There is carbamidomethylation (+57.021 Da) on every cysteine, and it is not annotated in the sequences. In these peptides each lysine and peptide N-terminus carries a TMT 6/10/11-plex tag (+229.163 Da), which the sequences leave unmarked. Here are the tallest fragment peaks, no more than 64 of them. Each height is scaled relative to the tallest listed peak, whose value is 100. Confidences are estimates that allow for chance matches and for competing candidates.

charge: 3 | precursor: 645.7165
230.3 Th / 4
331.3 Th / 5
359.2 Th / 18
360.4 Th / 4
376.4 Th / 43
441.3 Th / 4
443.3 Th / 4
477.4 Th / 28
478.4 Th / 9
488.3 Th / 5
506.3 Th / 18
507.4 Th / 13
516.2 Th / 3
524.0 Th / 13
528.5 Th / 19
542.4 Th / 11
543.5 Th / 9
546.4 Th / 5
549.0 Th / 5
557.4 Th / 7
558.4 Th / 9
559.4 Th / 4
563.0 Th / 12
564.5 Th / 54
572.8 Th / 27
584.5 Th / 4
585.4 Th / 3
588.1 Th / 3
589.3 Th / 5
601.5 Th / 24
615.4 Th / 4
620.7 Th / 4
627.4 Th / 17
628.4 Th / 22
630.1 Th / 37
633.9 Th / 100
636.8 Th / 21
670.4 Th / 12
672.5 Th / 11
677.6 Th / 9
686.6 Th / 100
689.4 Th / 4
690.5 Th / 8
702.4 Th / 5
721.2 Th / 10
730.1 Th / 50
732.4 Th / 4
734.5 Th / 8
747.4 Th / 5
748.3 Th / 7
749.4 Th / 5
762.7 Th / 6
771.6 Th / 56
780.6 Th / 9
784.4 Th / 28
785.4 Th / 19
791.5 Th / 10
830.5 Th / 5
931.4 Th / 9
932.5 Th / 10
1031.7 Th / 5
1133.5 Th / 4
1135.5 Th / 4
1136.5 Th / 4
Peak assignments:
- 376.4: y1
- 477.4: y2
- 564.5: y3
- 734.5: y5
- 791.5: y6
- 331.3: b1
- 557.4: b3
- 670.4: b4
- 830.5: b5
- 572.8: b9 2+
- 601.5: b10 2+
- 630.1: b11 2+
- 686.6: b12 2+
- 730.1: b13 2+
- 780.6: b14 2+
- 359.2: y1-NH3
- 546.4: y3-H2O
- 721.2: b13-H2O 2+
- 771.6: b14-H2O 2+
- 677.6: y4 or b12-H2O 2+
- 360.4: y1-NH3 isotope
- 478.4: y2 isotope
Top hit: TLIICGSGLGGISTK
ID confidence: 0.99
Chemical formula: C79[13C]8H153N19[15N]2O25S; Calculated mass: 1934.1276 Da; Source protein: Purine nucleoside phosphorylase (PNP1, Q05788); Residues: 40-54; Order not fixed by the main ion series: G6-L9

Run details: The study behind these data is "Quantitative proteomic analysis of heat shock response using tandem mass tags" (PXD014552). The sample was obtained from Saccharomyces cerevisiae. Yeast proteome changes during the heat shock response were quantified with TMT 2-plex labelling to assess the precision of peptide-level quantitation using multinotch MS3. Each labelled mix combines two conditions, was fractionated by basic-pH reversed-phase chromatography, and was analysed as a series of fractions; three such experiments were run. Fragments were measured at unit resolution, so match them within 0.5 m/z.